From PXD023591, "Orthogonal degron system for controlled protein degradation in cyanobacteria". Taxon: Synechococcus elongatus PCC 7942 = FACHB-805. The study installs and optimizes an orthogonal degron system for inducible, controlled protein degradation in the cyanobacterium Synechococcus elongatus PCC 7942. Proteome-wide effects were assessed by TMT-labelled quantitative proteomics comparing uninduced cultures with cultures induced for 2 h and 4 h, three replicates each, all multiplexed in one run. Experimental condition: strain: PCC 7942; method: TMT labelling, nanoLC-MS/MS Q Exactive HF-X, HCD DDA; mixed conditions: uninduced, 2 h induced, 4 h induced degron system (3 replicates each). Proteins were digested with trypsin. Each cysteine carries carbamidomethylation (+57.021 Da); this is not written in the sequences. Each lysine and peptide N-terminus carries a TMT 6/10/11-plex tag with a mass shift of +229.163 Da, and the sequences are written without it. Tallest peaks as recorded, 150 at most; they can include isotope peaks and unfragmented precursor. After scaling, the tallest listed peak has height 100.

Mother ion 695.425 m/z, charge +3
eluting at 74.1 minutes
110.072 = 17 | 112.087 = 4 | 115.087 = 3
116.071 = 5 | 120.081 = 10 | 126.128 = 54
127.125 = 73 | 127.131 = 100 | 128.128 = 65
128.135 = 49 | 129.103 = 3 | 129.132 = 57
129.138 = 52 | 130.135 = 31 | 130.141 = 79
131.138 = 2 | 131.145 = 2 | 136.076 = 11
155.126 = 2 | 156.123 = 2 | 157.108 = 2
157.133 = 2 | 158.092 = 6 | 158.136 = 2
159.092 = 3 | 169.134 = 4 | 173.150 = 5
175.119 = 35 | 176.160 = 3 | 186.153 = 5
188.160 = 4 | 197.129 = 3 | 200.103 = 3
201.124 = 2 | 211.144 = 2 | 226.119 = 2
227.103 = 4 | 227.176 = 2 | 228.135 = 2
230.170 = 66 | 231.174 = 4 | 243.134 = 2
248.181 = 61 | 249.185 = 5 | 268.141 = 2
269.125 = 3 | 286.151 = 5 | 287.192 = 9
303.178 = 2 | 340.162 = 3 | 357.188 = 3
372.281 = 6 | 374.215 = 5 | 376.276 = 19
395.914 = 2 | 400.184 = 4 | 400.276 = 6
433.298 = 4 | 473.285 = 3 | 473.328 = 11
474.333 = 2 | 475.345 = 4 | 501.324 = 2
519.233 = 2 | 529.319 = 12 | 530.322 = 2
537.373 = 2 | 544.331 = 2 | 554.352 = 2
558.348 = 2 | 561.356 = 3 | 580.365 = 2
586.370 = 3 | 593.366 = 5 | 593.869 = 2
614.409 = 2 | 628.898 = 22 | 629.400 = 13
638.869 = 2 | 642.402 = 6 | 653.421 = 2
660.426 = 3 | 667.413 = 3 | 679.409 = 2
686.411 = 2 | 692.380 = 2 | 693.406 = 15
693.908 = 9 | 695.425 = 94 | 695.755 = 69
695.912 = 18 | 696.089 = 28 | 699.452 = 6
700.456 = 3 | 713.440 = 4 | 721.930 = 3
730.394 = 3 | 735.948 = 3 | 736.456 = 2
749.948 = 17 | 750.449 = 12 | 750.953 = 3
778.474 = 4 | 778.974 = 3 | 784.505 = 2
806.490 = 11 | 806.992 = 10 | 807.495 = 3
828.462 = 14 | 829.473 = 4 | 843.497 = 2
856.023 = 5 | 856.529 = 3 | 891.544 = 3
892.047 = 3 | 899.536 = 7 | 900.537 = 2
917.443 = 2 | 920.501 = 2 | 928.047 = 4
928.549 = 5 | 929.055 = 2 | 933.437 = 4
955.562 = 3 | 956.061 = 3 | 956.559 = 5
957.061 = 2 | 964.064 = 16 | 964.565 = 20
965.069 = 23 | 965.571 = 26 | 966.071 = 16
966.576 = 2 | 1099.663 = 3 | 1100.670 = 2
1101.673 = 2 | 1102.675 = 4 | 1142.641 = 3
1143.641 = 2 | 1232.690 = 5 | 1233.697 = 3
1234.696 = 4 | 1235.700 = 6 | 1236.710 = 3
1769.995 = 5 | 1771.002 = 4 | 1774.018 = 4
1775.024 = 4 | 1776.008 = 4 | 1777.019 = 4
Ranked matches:
1. GIELADKAELLVAQR: firm, 99%
Modifications: only the fixed ones; Elemental formula: C87[13C]8H164N22[15N]2O27; Calculated monoisotopic mass: 2083.2407 Da; Matched intensity: 70%; Protein: Plastoquinone biosynthesis coenzyme/ Coq4 family protein (Synpcc7942_0304, Q31RI3); Organism: Synechococcus elongatus; Residues the ladder does not order: A8-E9
Fragment assignments:
112.09: immonium R-NH3
126.13: reporter
127.13: reporter
127.13: reporter
128.13: reporter
128.14: reporter
129.13: reporter
129.14: reporter
130.14: reporter
130.14: reporter
131.14: reporter
131.15: reporter
157.11: y1-H2O
158.09: y1-NH3
175.12: y1
230.17: cleaved tag
231.17: cleaved tag 13C
286.15: y2-NH3
287.19: b1
303.18: y2
357.19: y3-NH3
372.28: a2
374.22: y3
400.28: b2
473.29: y4
501.32: a3
529.32: b3
530.32: b3 13C
544.33: ADK internal
558.35: KAE internal
586.37: y5
593.37: b7(2+)
593.87: b7(2+) 13C
614.41: a4
628.90: y9(2+)
629.40: y9(2+) 13C
642.40: b4
686.41: y10(2+)
693.41: b9(2+)
693.91: b9(2+) 13C
695.43: prec(3+)
695.76: prec(3+) 13C
696.09: prec(3+) 13C2
699.45: y6
700.46: y6 13C
713.44: b5
721.93: y11(2+)
749.95: b10(2+)
750.45: b10(2+) 13C
750.95: b10(2+) 13C2
778.47: y12(2+)
778.97: y12(2+) 13C
806.49: b11(2+)
806.99: b11(2+) 13C
807.50: b11(2+) 13C2
828.46: b6
829.47: b6 13C
856.02: b12(2+)
856.53: b12(2+) 13C
891.54: b13(2+)
892.05: b13(2+) 13C
899.54: y8
900.54: y8 13C